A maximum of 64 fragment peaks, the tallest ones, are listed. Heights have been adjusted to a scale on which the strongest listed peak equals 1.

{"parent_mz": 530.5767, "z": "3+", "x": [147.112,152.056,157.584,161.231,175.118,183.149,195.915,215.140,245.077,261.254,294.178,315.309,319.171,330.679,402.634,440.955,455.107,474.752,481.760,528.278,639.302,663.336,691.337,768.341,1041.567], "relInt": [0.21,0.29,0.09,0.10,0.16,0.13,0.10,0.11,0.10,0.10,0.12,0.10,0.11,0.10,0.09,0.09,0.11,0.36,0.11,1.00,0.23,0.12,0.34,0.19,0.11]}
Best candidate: RELEYMETDEFK (0.99)
Mods: none
Intensity explained: 48%
Bond coverage: 6 of 11
Protein match: Uncharacterized helicase C28H8.3 (C28H8.3, Q09475)
Location: 1170-1181
Protein's organism: Caenorhabditis elegans
Order not shown by the fragments: R1-E4, T8-E10
Fragment annotation: y1 +K = 147.112 | y2 +F = 294.178 | y5 +TDE = 639.302 | y6 +E = 768.341 | b4 = 528.278 | b5 +Y = 691.337 | DE internal = 245.077

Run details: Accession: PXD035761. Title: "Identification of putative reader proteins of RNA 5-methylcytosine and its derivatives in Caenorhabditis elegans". The sample derives from Caenorhabditis elegans. Sample conditions: material: whole worm lysate, RNA bait pulldown; time: gravid adult; medium: NGM plates with E. coli HB101. Digestion was done with trypsin. Spectrometer: Q Exactive. Fragments with a clear isotope pattern were recalculated as singly charged ions.